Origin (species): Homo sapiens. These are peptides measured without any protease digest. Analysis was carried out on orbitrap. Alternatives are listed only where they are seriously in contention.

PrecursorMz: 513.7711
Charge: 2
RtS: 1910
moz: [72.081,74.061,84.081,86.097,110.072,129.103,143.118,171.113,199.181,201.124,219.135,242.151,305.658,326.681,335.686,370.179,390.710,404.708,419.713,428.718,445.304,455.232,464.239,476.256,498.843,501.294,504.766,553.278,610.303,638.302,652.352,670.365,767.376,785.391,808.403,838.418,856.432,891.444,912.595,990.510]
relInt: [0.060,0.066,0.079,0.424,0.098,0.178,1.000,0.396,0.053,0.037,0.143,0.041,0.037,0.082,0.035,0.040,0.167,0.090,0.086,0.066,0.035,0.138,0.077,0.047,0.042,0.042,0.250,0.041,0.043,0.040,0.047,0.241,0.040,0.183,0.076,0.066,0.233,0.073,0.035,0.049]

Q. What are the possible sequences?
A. GLADGRTHTV (confident)

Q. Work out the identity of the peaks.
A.
219.135	y2
670.365	y6
335.686	y6^2+
785.391	y7
856.432	y8
428.718	y8^2+
171.113	b2
242.151	b3
808.403	b8
404.708	b8^2+
455.232	b9^2+
201.124	y2-18
652.352	y6-18
326.681	y6-18^2+
767.376	y7-18
838.418	y8-18
419.713	y8-18^2+
476.256	y9-18^2+
553.278	b6-17
891.444	b9-18
143.118	a2
504.766	parent-18^2+
72.081	immonium V
74.061	immonium T
86.097	immonium L/I
110.072	immonium H